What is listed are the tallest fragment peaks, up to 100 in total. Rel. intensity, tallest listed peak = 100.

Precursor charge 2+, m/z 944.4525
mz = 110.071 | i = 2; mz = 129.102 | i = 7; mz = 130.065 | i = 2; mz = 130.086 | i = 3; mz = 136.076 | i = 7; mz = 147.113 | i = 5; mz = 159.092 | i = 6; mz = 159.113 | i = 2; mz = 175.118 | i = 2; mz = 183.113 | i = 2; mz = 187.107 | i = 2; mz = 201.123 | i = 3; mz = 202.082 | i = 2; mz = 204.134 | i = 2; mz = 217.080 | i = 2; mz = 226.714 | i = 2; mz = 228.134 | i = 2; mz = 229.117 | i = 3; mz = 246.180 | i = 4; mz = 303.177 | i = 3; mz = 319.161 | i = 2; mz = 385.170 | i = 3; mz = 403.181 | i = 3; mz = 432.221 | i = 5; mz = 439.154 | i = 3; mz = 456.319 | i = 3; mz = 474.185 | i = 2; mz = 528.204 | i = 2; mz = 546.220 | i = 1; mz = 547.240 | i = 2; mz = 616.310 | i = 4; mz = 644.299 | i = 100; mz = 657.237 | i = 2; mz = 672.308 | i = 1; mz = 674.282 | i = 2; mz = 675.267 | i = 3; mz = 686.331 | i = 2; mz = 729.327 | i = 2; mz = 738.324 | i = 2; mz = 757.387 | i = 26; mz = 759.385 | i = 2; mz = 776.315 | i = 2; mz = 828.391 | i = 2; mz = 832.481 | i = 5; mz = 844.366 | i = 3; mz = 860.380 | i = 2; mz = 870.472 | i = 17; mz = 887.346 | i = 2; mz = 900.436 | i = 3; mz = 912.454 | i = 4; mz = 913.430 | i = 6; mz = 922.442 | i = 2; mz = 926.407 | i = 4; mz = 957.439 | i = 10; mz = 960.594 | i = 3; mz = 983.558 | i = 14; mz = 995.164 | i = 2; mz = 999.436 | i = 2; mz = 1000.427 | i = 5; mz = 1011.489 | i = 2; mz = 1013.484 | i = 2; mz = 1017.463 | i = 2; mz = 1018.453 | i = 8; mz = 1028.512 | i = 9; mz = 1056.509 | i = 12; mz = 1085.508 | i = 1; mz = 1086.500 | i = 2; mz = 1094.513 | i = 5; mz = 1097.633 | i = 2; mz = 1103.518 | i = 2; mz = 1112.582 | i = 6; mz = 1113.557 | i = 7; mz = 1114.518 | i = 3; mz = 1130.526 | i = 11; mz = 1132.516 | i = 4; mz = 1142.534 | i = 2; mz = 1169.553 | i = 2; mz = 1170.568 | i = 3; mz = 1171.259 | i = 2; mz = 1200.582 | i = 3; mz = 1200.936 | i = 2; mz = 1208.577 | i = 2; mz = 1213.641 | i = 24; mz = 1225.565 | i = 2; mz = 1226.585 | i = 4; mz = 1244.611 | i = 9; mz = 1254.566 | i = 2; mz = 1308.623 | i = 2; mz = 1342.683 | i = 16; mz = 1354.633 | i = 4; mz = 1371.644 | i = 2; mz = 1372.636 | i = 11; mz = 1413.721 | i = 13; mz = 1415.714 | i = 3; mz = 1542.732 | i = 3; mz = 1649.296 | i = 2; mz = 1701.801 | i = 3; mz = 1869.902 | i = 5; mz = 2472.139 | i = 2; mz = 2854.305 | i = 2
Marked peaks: y1 at 175.118 | int GGS at 202.082 | int SQ(deam) at 217.080 | y3 at 303.177 | y4 at 432.221 | b7-H2O at 528.204 | b7 at 546.220 | y5 at 547.240 | y6 at 644.299 | b8-H2O at 657.237 | b8 at 675.267 | y7 at 757.387 | b9 at 776.315 | y8 at 870.472 | b10-H2O at 887.346 | y9 at 983.558 | b11-H2O at 1000.427 | y10 at 1112.582 | y11 at 1213.641 | b13-H2O at 1226.585 | b13 at 1244.611 | y12 at 1342.683 | y13 at 1413.721
Best candidate: GGGSSQ(deam)AETELLIPDEAGR
Confidence in the match: 65%
Alternative assignments: GGGSSQAETELLIPDEAGR via the M+1 peak (25%)
From protein: Ubiquitin carboxyl-terminal hydrolase 20 (USP20, Q9Y2K6)
Residues: 301-319
Organism: Homo sapiens

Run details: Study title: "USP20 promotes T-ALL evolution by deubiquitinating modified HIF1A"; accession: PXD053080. Sample: Homo sapiens. Sample details: material: cell lysate immunoprecipitate; genotype: USP20-Flag overexpression; treatment: anti-Flag (USP20-Flag) pull-down. Enzyme: trypsin. Measurements were performed with Orbitrap Exploris 480 as the instrument. These are deconvoluted peaks, so an ion of higher charge, the precursor included, can appear at its 1+ m/z.